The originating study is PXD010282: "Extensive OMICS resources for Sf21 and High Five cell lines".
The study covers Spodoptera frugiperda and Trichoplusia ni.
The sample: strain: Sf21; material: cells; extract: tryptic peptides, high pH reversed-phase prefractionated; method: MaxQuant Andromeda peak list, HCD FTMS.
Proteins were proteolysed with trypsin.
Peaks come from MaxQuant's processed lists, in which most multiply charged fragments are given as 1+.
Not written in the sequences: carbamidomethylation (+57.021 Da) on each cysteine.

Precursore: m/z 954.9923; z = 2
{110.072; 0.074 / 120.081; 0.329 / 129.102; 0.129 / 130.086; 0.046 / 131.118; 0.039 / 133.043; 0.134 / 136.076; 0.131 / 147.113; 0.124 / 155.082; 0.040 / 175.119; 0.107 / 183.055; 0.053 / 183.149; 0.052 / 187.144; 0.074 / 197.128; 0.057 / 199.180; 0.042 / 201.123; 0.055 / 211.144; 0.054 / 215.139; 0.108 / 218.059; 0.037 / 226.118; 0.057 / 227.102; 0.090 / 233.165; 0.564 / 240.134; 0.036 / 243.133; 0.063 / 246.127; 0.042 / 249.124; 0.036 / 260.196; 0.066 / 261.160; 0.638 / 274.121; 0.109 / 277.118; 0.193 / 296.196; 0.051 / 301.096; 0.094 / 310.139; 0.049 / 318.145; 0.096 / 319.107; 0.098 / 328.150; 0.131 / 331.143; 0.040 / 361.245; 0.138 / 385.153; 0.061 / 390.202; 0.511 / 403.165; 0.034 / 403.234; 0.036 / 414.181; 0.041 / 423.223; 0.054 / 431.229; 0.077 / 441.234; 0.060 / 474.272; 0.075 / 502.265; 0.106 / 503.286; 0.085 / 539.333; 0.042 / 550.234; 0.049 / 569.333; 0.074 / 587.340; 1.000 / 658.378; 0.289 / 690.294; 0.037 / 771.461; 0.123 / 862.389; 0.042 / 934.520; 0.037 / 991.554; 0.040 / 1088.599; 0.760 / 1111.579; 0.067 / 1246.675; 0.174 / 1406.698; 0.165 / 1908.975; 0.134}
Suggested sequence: LFELCGTPGYLAPETLK, 0.99
Formula: C88H137N19O26S
Mass error: -0.1 ppm
Cleavages seen: 13 of 16
Stretches of unproven order: L1-F2, G6-T7, P13-E14
Labelled peaks:
{110.072; 0.074 <?> / 120.081; 0.329 <F immonium> / 129.102; 0.129 <y1-H2O> / 130.086; 0.046 <y1-NH3> / 131.118; 0.039 <?> / 133.043; 0.134 <C(cam) immonium> / 136.076; 0.131 <Y immonium> / 147.113; 0.124 <y1> / 155.082; 0.040 <PG internal> / 175.119; 0.107 <?> / 183.055; 0.053 <?> / 183.149; 0.052 <?> / 187.144; 0.074 <TL-CO internal> / 197.128; 0.057 <TL-H2O internal> / 199.180; 0.042 <?> / 201.123; 0.055 <?> / 211.144; 0.054 <?> / 215.139; 0.108 <TL internal> / 218.059; 0.037 <CG internal> / 226.118; 0.057 <?> / 227.102; 0.090 <PE internal> / 233.165; 0.564 <a2> / 240.134; 0.036 <?> / 243.133; 0.063 <EL internal> / 246.127; 0.042 <LC-CO internal> / 249.124; 0.036 <FE-CO internal> / 260.196; 0.066 <y2> / 261.160; 0.638 <b2> / 274.121; 0.109 <LC internal> / 277.118; 0.193 <FE internal> / 296.196; 0.051 <?> / 301.096; 0.094 <CGT-H2O internal> / 310.139; 0.049 <PET-H2O internal> / 318.145; 0.096 <PGY internal> / 319.107; 0.098 <CGT internal> / 328.150; 0.131 <PET internal> / 331.143; 0.040 <LCG internal> / 361.245; 0.138 <y3> / 385.153; 0.061 <ELC-H2O internal> / 390.202; 0.511 <b3> / 403.165; 0.034 <ELC internal> / 403.234; 0.036 <?> / 414.181; 0.041 <?> / 423.223; 0.054 <?> / 431.229; 0.077 <PGYL internal> / 441.234; 0.060 <PETL internal> / 474.272; 0.075 <?> / 502.265; 0.106 <PGYLA internal> / 503.286; 0.085 <b4> / 539.333; 0.042 <?> / 550.234; 0.049 <FELC internal> / 569.333; 0.074 <y5-H2O> / 587.340; 1.000 <y5> / 658.378; 0.289 <y6> / 690.294; 0.037 <?> / 771.461; 0.123 <y7> / 862.389; 0.042 <?> / 934.520; 0.037 <y8> / 991.554; 0.040 <y9> / 1088.599; 0.760 <y10> / 1111.579; 0.067 <?> / 1246.675; 0.174 <y12> / 1406.698; 0.165 <y13> / 1908.975; 0.134 <precursor>}